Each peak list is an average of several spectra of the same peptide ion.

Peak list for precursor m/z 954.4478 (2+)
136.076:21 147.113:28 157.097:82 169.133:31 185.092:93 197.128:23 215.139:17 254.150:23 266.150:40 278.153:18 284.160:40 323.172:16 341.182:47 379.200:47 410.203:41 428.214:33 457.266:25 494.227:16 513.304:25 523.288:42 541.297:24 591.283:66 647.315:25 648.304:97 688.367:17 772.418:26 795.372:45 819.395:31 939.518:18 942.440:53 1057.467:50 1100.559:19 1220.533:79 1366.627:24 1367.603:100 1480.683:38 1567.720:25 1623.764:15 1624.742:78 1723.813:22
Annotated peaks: 147.113 y1 +K, 278.153 y2 +M, 379.200 y3 +T, 494.227 y4 +N(+0.98), 591.283 y5 +P, 648.304 y6 +G, 795.372 y7 +F, 942.440 y8 +F, 1057.467 y9 +D, 1220.533 y10 +Y, 1367.603 y11 +F, 1480.683 y12 +L, 1567.720 y13 +S, 1624.742 y14 +G, 1723.813 y15 +V, 185.092 b2 +SP, 284.160 b3 +V, 341.182 b4 +G, 428.214 b5 +S, 541.297 b6 +L, 688.367 b7 +F, 266.150 b3-H2O, 323.172 b4-H2O, 410.203 b5-H2O, 523.288 b6-H2O, 157.097 a2, 513.304 a6, 169.133 int(PV-CO), 197.128 int(PV), 254.150 int(PVG), 136.076 Y immonium
Peptide: SPVGSLFYDFFGPN(+0.98)TMK [firm]
Mods: deamidation on N14; Formula: C90H126N18O26S; Cleavages seen: 15 of 16; Protein: Inducible lysine decarboxylase (cadA, P0A9H3); Protein positions: 161-177; Organism: Escherichia coli; Stretches of unproven order: S1-P2

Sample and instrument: The sample analysed here came from Escherichia coli. MS/MS fragmentation: HCD.